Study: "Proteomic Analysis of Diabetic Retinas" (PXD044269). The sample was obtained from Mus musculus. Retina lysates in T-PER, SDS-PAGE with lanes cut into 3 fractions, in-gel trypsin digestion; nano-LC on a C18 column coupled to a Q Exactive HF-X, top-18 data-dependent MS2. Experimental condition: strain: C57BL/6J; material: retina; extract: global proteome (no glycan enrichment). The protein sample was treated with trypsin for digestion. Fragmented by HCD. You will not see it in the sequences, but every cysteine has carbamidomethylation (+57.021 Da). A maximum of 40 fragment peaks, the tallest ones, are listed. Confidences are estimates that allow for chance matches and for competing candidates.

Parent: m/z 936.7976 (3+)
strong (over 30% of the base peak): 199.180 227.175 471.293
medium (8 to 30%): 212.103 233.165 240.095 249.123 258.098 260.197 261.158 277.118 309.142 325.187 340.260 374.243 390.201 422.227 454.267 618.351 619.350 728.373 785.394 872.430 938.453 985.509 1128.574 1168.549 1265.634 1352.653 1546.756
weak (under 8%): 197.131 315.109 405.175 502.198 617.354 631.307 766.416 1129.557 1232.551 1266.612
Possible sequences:
  IIIFEQENFQGHSHE(+14.02)LSGPCPNLK	highly likely, 90%
Mods: methylation on E15
Molecular formula: C125H190N34O38S
Mass error: +0.3 ppm
Matched intensity: 78%
Bond coverage: 13 of 23
Source protein: Beta-crystallin B2 (Crybb2, P62696)
Measured neutral mass: 2807.371 Da
Order not shown by the fragments: F4-Q10, G11-H12, P19-C20, L23-K24
Labelled peaks:
199.180 → a2
212.103 → internal-PN
227.175 → b2
233.165 → internal-IF-28
249.123 → internal-FE-28
260.197 → y2
261.158 → internal-IF
277.118 → internal-FE
315.109 → internal-GPC
325.187 → internal-PNL
340.260 → b3
374.243 → y3
390.201 → internal-IFE
405.175 → internal-FEQ
454.267 → y4-17
471.293 → y4
728.373 → y6
785.394 → y7
872.430 → y8
985.509 → y9
1128.574 → y10
1265.634 → y11
1352.653 → y12
1546.756 → y14